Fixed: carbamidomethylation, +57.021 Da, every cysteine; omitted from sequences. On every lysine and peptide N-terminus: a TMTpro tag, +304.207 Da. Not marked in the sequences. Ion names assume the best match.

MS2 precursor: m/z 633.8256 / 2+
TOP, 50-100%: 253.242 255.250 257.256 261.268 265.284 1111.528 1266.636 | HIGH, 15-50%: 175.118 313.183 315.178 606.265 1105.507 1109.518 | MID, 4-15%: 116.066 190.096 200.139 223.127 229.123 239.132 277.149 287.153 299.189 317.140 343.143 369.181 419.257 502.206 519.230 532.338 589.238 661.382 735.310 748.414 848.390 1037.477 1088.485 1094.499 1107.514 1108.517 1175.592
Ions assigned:
- y(1), 175.12
- y(4), 519.23
- y(5), 606.27
- y(6), 735.31
- y(7), 848.39
- b(1), 419.26
- b(2), 532.34
- b(3), 661.38
- b(4), 748.41
- y(2)-H2O, 317.14
- y(4)-NH3, 502.21
- y(5)-NH3, 589.24
- precursor, 1266.64
Interpretation: NLESPSCR
Estimated confidence: 90%
Formula: C45[13C]7H88N14[15N]2O18S; Intensity explained: 24%; Cleavages seen: 5 of 7; Neutral mass: 1265.637 Da

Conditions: The biological source of the sample is Cricetulus griseus. Sample conditions: run type: fraction series; strain: CHO-K1 GS; material: cells; extract: tryptic peptides, high pH reversed-phase fraction; fraction: fraction 2. Protein digestion was performed with trypsin. MS/MS acquired on timsTOF Pro.